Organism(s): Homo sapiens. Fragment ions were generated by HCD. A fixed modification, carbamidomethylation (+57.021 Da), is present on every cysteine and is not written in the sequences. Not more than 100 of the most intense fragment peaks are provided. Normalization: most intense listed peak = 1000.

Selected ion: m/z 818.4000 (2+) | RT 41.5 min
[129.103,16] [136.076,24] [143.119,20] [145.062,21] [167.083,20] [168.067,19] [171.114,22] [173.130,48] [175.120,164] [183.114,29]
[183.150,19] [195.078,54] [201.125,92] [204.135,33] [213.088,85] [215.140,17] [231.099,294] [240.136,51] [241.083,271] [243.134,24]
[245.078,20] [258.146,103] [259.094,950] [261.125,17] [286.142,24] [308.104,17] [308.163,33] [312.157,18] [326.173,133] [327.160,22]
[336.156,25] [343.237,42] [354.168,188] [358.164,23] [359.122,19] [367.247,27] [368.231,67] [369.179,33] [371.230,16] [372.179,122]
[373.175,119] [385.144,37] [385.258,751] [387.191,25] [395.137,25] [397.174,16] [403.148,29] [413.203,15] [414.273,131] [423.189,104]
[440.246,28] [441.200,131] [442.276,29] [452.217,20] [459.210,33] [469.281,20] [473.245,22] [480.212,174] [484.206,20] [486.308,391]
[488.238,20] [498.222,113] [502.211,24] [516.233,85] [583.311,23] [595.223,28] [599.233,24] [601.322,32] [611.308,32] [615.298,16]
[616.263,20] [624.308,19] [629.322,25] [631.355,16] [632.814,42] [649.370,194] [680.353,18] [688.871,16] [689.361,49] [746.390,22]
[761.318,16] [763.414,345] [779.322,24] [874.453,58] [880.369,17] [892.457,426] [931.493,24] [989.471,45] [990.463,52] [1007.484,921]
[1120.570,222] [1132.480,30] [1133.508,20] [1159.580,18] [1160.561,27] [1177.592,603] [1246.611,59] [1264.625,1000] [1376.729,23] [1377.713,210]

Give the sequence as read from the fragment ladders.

In neutral form, the 2+ precursor at m/z 818.4000 has a mass of 1634.785 Da.

y ions in order from the C-terminus, measured from water plus a proton (19.018):
y1 175.120: +156.102 = R
y3 385.258: +210.138 = a gap consistent with L/I + P
y4 486.308: +101.050 = T
y5 649.370: +163.062 = Y
y6 763.414: +114.044 = N
y7 892.457: +129.043 = E
y8 1007.484: +115.027 = D
y9 1120.570: +113.086 = L/I
y10 1177.592: +57.022 = G
y11 1264.625: +87.033 = S
y12 1377.713: +113.088 = L/I
Beyond the last y ion, up to the whole peptide (MH+): 258.08 = perhaps E + E

From a start of one proton (1.007), the b ions read from the N-terminal end:
b2 259.094: +258.087 = perhaps E + E
b3 372.179: +113.085 = L/I
b4 459.210: +87.031 = S
b5 516.233: +57.023 = G
b6 629.322: +113.089 = L/I

Together the steps give <258.087>LSGLDENYT<210.138>R, with each open stretch written as its mass. Mass does not tell L from I, so L stands for either.

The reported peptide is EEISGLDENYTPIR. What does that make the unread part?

Gap 258.087 -> EE (258.085)
Gap 210.138 -> PI (210.137)
The whole peptide comes to 1634.779 Da, against 1634.785 measured.

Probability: 99%
Fragment ions:
ion	m/z
y1	175.120
y3	385.258
y4	486.308
y5	649.370
y6	763.414
y7	892.457
y8	1007.484
y9	1120.570
y10	1177.592
y11	1264.625
y11^2	632.814
y12	1377.713
y12^2	689.361
b2	259.094
b3	372.179
b4	459.210
b5	516.233
b6	629.322
y3-H2O	367.247
y3-NH3	368.231
y4-NH3	469.281
y5-H2O	631.355
y6-NH3	746.390
y7-H2O	874.453
y8-H2O	989.471
y8-NH3	990.463
y10-H2O	1159.580
y10-NH3	1160.561
y11-H2O	1246.611
y11-NH3^2	624.308
y12-H2O^2	680.353
b2-H2O	241.083
b3-H2O	354.168
b4-H2O	441.200
b5-H2O	498.222
b6-H2O	611.308
b10-H2O	1132.480
a2	231.099
a5	488.238
a6	601.322
int. GL-CO	143.119
int. SG	145.062
int. GL	171.114
int. IS-CO	173.130
int. IS-H2O	183.114
int. IS	201.125
int. EI-CO	215.140
int. ISG-H2O	240.136
int. EI	243.134
int. DE	245.078
int. ISG	258.146
int. GLD	286.142
int. LDE	358.164
int. DEN	359.122
int. ISGL	371.230
int. SGLD	373.175
int. EISG	387.191
imm Y	136.076